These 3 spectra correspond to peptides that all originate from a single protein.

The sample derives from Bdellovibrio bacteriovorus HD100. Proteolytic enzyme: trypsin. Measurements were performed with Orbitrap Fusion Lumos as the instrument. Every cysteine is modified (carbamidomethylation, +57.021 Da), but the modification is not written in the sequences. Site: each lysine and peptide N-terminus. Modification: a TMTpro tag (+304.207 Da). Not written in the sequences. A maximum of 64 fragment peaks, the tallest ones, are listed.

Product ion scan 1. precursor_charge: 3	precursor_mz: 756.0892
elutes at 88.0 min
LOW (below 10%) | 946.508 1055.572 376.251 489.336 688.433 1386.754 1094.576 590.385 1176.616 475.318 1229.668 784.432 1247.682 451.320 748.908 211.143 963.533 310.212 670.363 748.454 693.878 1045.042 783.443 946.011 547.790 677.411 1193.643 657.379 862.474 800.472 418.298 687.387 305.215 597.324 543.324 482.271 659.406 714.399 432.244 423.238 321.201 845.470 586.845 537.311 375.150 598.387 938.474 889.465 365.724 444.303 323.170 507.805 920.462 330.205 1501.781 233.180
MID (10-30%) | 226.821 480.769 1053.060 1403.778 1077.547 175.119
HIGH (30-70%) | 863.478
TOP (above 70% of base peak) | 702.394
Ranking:
* ALTSADPLVMYLNEIRR | firm
Fragment assignments: 175.119 -> y_1+; 211.143 -> int PL; 305.215 -> tag ion; 310.212 -> int PLV; 375.150 -> int TSAD; 376.251 -> b_1+; 444.303 -> y_3+; 482.271 -> y_7++; 489.336 -> b_2+; 547.790 -> y_8++; 590.385 -> b_3+; 597.324 -> y_9++; 659.406 -> b_4-H2O+; 670.363 -> y_5-NH3+; 677.411 -> b_4+; 687.387 -> y_5+; 693.878 -> y_11-NH3++; 702.394 -> y_11++; 748.454 -> b_5+; 783.443 -> y_6-NH3+; 800.472 -> y_6+; 845.470 -> b_6-H2O+; 863.478 -> b_6+; 889.465 -> y_15++; 946.011 -> y_16++; 946.508 -> y_7-NH3+; 963.533 -> y_7+; 1077.547 -> y_8-NH3+; 1094.576 -> y_8+; 1176.616 -> y_9-NH3+; 1193.643 -> y_9+; 1386.754 -> y_11-NH3+; 1403.778 -> y_11+; 1501.781 -> y_12-NH3+

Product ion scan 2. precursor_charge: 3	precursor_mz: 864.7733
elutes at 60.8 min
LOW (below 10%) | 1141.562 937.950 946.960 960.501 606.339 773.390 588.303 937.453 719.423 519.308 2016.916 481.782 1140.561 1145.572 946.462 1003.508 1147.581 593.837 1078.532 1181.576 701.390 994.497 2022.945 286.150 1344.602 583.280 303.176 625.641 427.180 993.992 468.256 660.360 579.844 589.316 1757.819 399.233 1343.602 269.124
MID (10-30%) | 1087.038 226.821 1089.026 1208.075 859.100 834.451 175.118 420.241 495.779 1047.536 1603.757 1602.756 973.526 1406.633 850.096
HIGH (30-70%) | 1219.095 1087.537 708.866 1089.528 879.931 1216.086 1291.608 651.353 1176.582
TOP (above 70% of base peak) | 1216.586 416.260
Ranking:
* DVSLDRPVDDESGTTLGDLQR | firm
Fragment assignments: 175.118 -> y_1+; 286.150 -> y_2-NH3+; 303.176 -> y_2+; 399.233 -> y_3-NH3+; 416.260 -> y_3+; 420.241 -> b_1+; 427.180 -> int PVDD; 468.256 -> int DRPV; 495.779 -> b_6++; 519.308 -> b_2+; 588.303 -> y_5+; 593.837 -> b_8++; 606.339 -> b_3+; 651.353 -> b_9++; 701.390 -> y_6+; 708.866 -> b_10++; 719.423 -> b_4+; 773.390 -> b_11++; 834.451 -> b_5+; 859.100 -> prec-NH3+++; 879.931 -> y_16++; 937.453 -> y_17++; 937.950 -> b_15-NH3++; 946.462 -> b_15++; 946.960 -> b_15++ M+1; 960.501 -> y_9+; 973.526 -> b_6-NH3+; 993.992 -> y_18++; 994.497 -> b_16-NH3++; 1047.536 -> y_10+; 1078.532 -> y_20-NH3++; 1087.038 -> y_20++; 1087.537 -> y_20++ M+1; 1089.026 -> b_18++; 1089.528 -> b_18++ M+1; 1145.572 -> b_19++; 1176.582 -> y_11+; 1291.608 -> y_12+; 1406.633 -> y_13+; 1602.756 -> y_15+; 1603.757 -> y_15+ M+1

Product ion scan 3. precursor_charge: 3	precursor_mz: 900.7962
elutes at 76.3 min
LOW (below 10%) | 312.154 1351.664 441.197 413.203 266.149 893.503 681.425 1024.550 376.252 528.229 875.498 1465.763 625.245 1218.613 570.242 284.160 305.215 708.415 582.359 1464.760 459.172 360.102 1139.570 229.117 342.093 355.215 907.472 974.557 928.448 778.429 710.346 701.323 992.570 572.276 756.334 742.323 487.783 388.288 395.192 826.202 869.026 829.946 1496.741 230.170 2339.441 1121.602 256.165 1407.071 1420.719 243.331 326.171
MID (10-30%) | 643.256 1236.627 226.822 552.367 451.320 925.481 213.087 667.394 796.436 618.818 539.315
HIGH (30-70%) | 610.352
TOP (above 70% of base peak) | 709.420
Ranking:
* AYAVPSVEDDLPDVEEDTK | firm
Fragment assignments: 213.087 -> int PD; 229.117 -> int VE; 266.149 -> int VPS-H2O; 284.160 -> int VPS; 305.215 -> tag ion; 312.154 -> int PDV; 326.171 -> int DLP; 342.093 -> int EDD-H2O; 360.102 -> int EDD; 376.252 -> b_1+; 413.203 -> int PSVE; 441.197 -> int DDLP; 451.320 -> y_1+; 459.172 -> int VEDD; 528.229 -> int PSVED; 539.315 -> b_2+; 552.367 -> y_2+; 570.242 -> int PDVEE; 582.359 -> a_3+; 610.352 -> b_3+; 618.818 -> y_8++; 643.256 -> int PSVEDD; 667.394 -> y_3+; 681.425 -> a_4+; 709.420 -> b_4+; 778.429 -> y_4-H2O+; 796.436 -> y_4+; 875.498 -> b_6-H2O+; 893.503 -> b_6+; 907.472 -> y_5-H2O+; 925.481 -> y_5+; 974.557 -> b_7-H2O+; 992.570 -> b_7+; 1024.550 -> y_6+; 1121.602 -> b_8+; 1139.570 -> y_7+; 1236.627 -> b_9+; 1351.664 -> b_10+; 1464.760 -> b_11+; 1465.763 -> b_11+ M+1

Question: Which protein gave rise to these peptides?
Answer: RNA polymerase sigma factor (rp32, Q6MI57).

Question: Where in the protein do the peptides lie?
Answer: AYAVPSVEDDLPDVEEDTK (68-86), ALTSADPLVMYLNEIRR (96-112), DVSLDRPVDDESGTTLGDLQR (267-287).

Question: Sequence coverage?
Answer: The coverage comes to 57 of 373 residues, or 15%.